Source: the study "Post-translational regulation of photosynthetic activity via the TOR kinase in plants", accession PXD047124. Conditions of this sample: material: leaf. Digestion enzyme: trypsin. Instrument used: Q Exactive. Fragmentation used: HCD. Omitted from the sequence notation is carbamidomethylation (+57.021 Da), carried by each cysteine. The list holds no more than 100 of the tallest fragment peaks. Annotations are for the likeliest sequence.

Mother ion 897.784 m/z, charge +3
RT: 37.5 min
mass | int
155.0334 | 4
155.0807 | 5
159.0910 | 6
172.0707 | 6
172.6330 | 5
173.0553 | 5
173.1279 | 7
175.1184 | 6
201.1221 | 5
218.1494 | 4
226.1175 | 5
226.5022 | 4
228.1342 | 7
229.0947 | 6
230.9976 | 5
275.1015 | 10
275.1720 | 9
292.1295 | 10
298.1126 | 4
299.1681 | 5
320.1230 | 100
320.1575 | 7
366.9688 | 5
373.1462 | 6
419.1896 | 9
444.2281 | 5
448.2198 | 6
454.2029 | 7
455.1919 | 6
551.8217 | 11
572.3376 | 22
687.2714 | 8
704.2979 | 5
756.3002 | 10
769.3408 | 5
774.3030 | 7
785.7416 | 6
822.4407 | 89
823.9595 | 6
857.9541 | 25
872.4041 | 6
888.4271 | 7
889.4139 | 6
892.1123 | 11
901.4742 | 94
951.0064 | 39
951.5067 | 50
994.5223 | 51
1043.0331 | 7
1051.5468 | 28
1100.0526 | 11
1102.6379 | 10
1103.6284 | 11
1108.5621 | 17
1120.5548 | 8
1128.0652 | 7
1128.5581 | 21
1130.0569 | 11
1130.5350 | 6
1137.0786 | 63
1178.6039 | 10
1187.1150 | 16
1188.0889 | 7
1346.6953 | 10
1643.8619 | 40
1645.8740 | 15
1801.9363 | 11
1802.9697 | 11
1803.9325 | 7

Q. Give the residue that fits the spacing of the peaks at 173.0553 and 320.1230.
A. Spacing 147.0677 -> phenylalanine (F), residue mass 147.0684.

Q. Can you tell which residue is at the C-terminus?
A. Lysine, K.

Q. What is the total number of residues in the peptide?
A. Residue count: 26.

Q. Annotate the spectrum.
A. 218.1494 y2, 275.1720 y3, 572.3376 y6, 1102.6379 y10, 551.8217 y10^2, 1346.6953 y12, 1643.8619 y15, 822.4407 y15^2, 857.9541 y16^2, 1801.9363 y17, 901.4742 y17^2, 951.0064 y18^2, 994.5223 y19^2, 1051.5468 y20^2, 1108.5621 y21^2, 1137.0786 y22^2, 173.0553 b2, 320.1230 b3, 419.1896 b4, 704.2979 b7, 201.1221 y2-NH3, 1043.0331 y20-NH3^2, 1100.0526 y21-NH3^2, 1128.0652 y22-H2O^2, 1128.5581 y22-NH3^2, 687.2714 b7-NH3, 774.3030 b8-NH3, 292.1295 a3, 892.1123 parent-NH3^3, 172.0707 internal-GN, 229.0947 internal-NN, 373.1462 internal-GNNS, 951.5067 y18^2+i

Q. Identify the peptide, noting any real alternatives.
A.
1) DGFVGNNSVSAPSIEDVRQFPSLGAK (almost certain, 99%)